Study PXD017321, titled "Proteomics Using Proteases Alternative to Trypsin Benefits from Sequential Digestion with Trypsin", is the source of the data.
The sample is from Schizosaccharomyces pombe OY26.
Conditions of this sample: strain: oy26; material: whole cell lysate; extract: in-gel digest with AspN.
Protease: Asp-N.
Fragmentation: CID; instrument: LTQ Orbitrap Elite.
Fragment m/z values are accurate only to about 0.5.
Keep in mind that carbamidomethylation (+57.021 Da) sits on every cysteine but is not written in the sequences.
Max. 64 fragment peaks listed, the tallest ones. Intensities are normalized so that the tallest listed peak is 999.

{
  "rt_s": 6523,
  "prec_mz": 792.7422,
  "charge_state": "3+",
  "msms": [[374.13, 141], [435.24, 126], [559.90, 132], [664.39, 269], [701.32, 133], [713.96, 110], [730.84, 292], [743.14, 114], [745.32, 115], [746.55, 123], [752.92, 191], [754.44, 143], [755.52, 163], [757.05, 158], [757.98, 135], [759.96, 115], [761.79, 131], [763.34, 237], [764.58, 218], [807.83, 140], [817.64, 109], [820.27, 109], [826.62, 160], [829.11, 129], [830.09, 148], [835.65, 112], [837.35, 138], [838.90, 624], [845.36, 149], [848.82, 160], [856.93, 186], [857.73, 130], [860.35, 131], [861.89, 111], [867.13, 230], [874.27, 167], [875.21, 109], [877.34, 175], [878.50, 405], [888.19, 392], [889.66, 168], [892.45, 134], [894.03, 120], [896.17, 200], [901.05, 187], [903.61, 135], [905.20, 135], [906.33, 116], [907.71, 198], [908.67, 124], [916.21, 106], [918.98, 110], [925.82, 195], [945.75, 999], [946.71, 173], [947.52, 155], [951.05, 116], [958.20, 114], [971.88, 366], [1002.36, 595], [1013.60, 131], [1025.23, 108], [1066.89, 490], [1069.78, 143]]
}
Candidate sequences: {"DEEIDVSELEVKLNVTKPVGY": 0.99}
Share of listed intensity explained: 42%
Bond coverage: 12 of 20
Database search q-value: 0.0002
Assignments: b3 374.13, y4 435.24, y10 2+ 559.90, y6 664.39, b6 701.32, y7 763.34, y15 2+ 838.90, b15 2+ 856.93, y8 877.34, y16 2+ 888.19, b16 2+ 907.71, y17 2+ 945.75, b17 2+ 971.88, y18 2+ 1002.36, y19 2+ 1066.89, b19 2+ 1069.78